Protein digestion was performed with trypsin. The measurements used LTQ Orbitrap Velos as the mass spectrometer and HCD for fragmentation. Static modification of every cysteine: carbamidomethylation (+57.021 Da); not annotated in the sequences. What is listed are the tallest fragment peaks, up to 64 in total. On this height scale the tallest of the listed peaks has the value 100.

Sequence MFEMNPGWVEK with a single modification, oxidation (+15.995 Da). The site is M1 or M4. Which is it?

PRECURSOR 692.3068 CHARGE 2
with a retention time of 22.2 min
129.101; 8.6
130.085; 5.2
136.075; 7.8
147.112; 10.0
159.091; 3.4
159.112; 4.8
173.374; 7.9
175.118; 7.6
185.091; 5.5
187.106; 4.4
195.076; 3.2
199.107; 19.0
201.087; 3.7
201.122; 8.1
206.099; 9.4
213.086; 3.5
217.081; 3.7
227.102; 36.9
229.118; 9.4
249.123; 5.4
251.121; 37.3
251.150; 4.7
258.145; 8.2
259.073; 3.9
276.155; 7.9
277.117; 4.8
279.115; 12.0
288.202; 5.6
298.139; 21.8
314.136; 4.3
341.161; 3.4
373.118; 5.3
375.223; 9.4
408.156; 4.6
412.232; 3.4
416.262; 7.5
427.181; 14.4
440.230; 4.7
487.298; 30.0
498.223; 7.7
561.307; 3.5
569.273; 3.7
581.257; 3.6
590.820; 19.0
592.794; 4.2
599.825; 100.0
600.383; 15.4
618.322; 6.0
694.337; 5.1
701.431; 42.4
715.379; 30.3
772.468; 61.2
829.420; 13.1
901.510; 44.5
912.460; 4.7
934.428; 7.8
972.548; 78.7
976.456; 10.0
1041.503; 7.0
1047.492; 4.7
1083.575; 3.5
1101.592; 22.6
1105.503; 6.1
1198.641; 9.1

The site that agrees with b2 at 279.115, y8 at 976.456 and y9 at 1105.503 is M4 and not M1. The site is M4, and the peptide is written MFEM[Oxidation]NPGWVEK.

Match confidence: 99%
Annotated peaks:
  129.101 y1-H2O
  130.085 y1-NH3
  147.112 y1
  159.091 immonium W
  251.121 a2
  258.145 y2-H2O
  276.155 y2
  279.115 b2
  375.223 y3
  408.156 b3
  561.307 y4
  618.322 y5
  715.379 y6
  829.420 y7
  912.460 y8-CH4SO
  976.456 y8
  1041.503 y9-CH4SO
  1105.503 y9